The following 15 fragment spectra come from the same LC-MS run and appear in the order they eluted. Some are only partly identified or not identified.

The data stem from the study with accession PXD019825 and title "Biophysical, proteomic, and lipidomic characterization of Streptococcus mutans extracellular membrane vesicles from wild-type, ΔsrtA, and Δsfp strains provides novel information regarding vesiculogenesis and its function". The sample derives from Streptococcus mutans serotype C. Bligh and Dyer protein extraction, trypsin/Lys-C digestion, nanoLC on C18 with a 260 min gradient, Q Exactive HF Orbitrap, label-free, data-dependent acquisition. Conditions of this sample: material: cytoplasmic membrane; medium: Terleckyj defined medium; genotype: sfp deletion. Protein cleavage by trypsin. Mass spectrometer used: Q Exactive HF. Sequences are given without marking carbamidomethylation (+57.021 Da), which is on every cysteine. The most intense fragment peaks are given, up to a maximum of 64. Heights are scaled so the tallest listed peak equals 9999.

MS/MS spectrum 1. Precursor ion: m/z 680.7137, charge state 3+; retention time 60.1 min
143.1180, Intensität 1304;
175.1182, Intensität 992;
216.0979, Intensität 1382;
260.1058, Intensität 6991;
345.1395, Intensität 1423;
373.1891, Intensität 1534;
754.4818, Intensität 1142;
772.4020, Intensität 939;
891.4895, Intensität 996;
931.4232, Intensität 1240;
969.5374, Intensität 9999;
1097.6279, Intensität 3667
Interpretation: MQIISQEIKPGQQLATVR
Match confidence: high, 90%
Peak labels:
175.12 → y1
216.10 → int(SQ)
260.11 → b2
345.14 → int(SQE)
373.19 → b3
969.54 → y9
1097.63 → y10

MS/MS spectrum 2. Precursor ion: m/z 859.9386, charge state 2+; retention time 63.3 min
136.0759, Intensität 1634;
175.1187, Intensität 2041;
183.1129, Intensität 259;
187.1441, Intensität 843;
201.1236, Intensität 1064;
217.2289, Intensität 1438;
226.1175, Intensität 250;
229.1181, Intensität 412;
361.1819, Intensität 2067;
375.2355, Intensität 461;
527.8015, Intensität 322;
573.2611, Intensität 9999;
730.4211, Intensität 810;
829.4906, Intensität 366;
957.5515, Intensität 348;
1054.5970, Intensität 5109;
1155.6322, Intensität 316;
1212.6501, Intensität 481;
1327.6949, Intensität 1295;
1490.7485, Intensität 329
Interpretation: no peptide assigned

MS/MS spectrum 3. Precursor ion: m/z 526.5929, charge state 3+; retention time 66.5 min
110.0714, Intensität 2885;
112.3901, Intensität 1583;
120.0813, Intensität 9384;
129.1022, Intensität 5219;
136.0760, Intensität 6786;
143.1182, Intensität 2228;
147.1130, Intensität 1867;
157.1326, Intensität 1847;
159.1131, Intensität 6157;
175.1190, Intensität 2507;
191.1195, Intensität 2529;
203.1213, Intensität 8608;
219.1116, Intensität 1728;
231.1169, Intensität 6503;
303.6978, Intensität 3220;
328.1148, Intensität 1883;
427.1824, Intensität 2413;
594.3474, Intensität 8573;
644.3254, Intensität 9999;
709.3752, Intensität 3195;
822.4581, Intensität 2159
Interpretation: unknown

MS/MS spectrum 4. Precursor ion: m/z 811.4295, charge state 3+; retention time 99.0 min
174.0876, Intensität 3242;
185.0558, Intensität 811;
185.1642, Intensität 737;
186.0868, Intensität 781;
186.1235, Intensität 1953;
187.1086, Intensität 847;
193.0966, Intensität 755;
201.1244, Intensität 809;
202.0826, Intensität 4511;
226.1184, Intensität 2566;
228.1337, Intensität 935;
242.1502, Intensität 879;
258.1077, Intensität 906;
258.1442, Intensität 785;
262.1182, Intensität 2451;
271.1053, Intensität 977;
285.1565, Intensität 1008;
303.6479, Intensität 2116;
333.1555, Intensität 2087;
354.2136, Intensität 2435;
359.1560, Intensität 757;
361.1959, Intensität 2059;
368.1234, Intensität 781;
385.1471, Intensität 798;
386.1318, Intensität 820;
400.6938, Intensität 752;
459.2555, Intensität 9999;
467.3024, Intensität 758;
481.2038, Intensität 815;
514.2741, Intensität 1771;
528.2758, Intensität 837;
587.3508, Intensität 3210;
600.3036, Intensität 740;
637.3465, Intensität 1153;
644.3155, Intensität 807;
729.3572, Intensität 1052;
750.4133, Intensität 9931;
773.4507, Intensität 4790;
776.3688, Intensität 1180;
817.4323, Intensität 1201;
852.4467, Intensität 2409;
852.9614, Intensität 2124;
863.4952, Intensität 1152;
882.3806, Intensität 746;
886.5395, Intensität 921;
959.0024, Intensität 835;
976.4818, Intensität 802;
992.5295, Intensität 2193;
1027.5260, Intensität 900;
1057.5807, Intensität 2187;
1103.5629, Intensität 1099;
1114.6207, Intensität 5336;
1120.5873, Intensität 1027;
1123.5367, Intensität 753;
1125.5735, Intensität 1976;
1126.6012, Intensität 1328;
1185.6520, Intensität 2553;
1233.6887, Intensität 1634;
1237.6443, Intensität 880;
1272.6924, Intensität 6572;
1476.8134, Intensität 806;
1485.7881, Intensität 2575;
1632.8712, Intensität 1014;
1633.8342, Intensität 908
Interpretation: no confident match

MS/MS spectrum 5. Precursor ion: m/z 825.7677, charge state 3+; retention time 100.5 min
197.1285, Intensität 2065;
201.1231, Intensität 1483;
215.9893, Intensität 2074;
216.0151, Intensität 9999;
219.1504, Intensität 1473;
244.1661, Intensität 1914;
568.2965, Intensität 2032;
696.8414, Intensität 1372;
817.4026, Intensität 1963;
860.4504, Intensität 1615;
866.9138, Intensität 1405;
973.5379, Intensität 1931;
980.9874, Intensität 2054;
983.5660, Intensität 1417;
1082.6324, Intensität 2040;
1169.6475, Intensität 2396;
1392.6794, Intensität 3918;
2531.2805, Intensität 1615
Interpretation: no confident match

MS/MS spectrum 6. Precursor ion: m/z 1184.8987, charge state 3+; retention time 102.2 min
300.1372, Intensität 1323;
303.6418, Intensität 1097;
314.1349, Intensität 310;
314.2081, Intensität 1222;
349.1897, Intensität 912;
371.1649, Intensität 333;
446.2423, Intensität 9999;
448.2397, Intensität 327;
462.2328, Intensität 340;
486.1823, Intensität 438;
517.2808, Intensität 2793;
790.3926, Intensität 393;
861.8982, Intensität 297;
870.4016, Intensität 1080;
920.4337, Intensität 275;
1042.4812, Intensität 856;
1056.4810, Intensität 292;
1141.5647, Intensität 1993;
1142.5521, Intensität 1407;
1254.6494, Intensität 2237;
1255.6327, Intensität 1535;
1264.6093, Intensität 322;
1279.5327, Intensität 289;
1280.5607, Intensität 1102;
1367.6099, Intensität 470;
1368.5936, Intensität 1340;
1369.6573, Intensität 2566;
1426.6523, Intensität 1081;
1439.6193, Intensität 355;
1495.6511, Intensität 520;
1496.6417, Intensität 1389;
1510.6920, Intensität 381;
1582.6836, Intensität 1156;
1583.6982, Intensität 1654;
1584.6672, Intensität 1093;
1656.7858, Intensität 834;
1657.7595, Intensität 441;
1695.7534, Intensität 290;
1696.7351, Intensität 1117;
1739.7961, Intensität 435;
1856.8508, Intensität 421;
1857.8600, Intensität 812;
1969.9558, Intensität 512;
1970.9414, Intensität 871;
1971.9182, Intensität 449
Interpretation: no reliable match

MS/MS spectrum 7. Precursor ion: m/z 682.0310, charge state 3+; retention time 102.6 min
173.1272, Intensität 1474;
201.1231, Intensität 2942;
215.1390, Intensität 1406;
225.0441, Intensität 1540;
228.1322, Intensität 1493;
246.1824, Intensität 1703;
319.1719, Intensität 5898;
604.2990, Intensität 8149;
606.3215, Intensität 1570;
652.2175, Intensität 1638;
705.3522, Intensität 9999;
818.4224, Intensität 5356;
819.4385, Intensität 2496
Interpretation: VKFETVSFSSILTGIDSGR isolated at M+1
Match confidence: very low, 30%
Alternative assignments: QLQEHFLTTLAEKSDKR, very low, 15%
Peak labels, taking the likeliest candidate:
173.13 → int(TV-CO)
201.12 → int(TV)
215.14 → int(LT)
319.17 → y3
604.30 → y6
705.35 → y7
818.42 → y8

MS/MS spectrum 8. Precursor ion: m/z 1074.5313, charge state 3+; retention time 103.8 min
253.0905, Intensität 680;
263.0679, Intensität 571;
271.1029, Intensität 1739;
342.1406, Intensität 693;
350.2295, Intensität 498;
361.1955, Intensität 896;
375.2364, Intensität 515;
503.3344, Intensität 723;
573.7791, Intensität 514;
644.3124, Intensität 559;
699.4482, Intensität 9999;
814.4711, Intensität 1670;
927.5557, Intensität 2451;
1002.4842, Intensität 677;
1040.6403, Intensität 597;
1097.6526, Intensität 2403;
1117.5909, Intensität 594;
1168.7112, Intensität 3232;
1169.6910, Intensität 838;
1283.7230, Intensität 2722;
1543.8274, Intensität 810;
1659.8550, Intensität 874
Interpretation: NSSAGTGFNAANGEWVDM(ox)IDAGIIDPVKVTR
Match confidence: high, 90%
Peak labels:
263.07 → int(DM(ox))
271.10 → b3-H2O
342.14 → b4-H2O
350.23 → y6++
375.24 → y3
503.33 → y4
699.45 → y6
814.47 → y7
927.56 → y8
1040.64 → y9
1097.65 → y10
1168.71 → y11
1283.72 → y12
1543.83 → y14

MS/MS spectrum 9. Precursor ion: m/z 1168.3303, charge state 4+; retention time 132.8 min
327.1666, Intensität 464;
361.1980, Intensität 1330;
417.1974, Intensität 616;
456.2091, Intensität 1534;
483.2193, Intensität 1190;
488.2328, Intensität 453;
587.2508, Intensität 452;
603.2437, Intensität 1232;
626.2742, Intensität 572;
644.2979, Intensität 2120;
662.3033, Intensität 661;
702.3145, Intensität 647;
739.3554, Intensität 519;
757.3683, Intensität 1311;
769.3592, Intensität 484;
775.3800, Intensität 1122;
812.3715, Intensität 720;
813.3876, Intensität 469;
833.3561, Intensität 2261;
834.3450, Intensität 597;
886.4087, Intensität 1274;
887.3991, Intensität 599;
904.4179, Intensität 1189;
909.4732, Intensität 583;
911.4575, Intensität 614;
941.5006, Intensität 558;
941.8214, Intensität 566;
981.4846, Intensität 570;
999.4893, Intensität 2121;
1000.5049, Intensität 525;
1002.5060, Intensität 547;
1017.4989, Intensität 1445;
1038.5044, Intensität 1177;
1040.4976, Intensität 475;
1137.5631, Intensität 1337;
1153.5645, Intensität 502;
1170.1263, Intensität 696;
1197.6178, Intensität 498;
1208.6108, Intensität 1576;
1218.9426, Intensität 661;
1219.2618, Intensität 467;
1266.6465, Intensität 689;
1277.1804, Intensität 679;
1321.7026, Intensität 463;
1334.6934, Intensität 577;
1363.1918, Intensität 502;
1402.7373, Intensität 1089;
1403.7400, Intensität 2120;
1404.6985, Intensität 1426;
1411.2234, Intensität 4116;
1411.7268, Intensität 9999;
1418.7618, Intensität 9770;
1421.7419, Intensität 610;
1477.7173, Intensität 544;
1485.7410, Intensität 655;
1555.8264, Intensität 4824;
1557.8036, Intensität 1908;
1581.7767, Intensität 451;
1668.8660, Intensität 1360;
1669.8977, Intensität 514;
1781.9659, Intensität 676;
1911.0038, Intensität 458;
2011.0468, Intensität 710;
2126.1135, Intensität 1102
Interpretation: no confident match

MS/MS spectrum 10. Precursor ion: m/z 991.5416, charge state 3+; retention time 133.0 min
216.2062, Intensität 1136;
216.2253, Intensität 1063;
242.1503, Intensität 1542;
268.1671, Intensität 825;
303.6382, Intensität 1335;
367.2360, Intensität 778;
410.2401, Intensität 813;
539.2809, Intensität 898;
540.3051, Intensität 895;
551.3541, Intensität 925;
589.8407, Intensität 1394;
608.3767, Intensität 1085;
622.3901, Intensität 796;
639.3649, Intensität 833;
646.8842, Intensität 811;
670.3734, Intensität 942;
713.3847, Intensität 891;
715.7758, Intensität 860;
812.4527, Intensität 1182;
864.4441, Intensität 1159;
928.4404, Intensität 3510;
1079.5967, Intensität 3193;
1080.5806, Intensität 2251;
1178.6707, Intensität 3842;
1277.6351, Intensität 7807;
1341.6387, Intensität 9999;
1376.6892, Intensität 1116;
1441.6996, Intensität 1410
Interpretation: VAGSIEIAAPLGVLAGIVPTTNPTSTTM(ox)FK
Match confidence: low, 60%
Peak labels:
242.15 → int(LAG)
410.24 → b5-H2O
539.28 → b6-H2O
551.35 → int(PLGVLA)
670.37 → b7
812.45 → b9
864.44 → y8-CH4SO
928.44 → y8
1079.60 → b12
1178.67 → b13
1277.64 → y12-CH4SO
1341.64 → y12

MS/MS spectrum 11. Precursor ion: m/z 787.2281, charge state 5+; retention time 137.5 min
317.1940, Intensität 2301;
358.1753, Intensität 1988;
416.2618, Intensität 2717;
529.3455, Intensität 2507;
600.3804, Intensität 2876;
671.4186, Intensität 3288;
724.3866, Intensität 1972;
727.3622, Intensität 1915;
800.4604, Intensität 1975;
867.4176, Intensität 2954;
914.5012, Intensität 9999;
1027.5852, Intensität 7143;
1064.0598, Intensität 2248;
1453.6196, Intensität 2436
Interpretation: NKPLASDVNLKVVAQQTPGFVGADLENVLNEAALVAAR
Match confidence: low, 60%
Peak labels:
317.19 → y3
416.26 → y4
529.35 → y5
600.38 → y6
671.42 → y7
800.46 → y8
914.50 → y9
1027.59 → y10

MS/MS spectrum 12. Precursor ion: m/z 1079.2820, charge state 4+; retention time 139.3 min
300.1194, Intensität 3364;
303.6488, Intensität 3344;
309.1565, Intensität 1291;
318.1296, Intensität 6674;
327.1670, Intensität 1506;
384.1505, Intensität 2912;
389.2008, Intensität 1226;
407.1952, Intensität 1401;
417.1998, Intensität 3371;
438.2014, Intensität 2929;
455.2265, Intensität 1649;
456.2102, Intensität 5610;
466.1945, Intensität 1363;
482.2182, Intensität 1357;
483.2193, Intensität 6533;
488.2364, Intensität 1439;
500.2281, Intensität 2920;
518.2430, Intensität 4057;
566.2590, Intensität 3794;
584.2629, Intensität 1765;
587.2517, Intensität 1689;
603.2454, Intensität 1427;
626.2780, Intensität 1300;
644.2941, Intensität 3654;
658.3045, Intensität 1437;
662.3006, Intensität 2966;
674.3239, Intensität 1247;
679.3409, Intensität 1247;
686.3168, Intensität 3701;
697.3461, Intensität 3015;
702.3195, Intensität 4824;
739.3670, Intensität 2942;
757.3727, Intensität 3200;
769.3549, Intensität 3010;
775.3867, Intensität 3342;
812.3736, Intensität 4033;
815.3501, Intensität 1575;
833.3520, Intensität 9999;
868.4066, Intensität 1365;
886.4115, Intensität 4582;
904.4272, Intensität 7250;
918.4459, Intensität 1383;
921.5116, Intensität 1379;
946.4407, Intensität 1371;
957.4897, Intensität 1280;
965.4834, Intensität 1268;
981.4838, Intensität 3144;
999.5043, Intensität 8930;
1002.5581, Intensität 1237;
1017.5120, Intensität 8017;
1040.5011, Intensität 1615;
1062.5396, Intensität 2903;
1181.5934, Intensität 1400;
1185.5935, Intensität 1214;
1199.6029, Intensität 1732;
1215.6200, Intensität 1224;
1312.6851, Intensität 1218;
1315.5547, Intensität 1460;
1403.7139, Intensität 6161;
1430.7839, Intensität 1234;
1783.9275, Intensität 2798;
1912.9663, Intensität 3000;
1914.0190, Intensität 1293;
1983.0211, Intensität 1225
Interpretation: not identified

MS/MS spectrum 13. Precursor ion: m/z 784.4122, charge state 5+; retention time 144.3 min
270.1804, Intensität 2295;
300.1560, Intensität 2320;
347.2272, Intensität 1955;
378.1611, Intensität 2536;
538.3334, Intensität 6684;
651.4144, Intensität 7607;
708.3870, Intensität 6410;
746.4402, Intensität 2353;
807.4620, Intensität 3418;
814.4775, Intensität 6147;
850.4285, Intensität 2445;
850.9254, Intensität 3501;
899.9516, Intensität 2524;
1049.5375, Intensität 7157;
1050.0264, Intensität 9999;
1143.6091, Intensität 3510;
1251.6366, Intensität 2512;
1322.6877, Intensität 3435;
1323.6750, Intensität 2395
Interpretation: KAPQILYAGNSISSNYLADLVDYVADKDFSVNVISK
Match confidence: high, 90%
Peak labels:
300.16 → int(LAD)
347.23 → y3
378.16 → int(VDY)
538.33 → b5
651.41 → b6
746.44 → y7
814.48 → b7
850.43 → y15++
850.93 → y15++ 13C
899.95 → y16++
1049.54 → y19++
1143.61 → b11
1251.64 → y11
1322.69 → y12

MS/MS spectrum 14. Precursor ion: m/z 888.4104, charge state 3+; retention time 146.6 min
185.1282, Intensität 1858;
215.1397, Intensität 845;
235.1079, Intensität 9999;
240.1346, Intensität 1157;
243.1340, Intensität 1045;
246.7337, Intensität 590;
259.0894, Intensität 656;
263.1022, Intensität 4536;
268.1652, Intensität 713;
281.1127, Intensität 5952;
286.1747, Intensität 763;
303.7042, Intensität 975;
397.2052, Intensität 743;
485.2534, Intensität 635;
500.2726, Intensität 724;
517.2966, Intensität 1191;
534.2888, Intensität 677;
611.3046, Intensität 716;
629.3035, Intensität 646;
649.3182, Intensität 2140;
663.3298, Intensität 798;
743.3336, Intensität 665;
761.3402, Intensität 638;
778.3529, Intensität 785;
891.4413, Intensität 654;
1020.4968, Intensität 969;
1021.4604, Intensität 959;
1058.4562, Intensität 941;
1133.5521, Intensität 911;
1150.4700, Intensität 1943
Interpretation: ALTECATM(ox)EEVLELEKEYINFD
Match confidence: low, 60%
Peak labels:
185.13 → b2
263.10 → y2-H2O
268.17 → b3-H2O
281.11 → y2
286.17 → b3
397.21 → b4-H2O
500.27 → int(ELEK)
534.29 → int(KEYI)

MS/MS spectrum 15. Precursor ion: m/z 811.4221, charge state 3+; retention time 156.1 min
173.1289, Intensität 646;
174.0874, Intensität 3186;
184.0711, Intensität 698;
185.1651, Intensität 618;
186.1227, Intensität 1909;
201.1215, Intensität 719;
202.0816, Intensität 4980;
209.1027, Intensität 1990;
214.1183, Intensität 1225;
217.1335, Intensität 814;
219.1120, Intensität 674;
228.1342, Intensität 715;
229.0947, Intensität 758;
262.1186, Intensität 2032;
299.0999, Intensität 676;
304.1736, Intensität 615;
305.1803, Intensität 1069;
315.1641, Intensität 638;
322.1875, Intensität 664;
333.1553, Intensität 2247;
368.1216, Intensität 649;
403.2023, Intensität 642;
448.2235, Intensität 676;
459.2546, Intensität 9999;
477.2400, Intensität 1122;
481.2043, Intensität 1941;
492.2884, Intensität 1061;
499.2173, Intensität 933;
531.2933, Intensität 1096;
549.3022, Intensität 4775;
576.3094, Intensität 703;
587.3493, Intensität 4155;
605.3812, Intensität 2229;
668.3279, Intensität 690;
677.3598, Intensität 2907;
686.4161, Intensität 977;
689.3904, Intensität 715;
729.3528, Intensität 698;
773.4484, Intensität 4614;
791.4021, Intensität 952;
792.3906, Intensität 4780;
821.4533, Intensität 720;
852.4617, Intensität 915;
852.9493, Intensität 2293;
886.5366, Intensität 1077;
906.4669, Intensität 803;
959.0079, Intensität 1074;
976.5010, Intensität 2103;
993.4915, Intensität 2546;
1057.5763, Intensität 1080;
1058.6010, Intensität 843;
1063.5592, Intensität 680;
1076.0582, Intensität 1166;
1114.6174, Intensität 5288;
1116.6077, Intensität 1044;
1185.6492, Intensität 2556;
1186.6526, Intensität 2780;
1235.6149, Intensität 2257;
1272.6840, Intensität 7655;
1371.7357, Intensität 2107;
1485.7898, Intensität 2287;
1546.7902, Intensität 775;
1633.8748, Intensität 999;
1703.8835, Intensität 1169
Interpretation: none found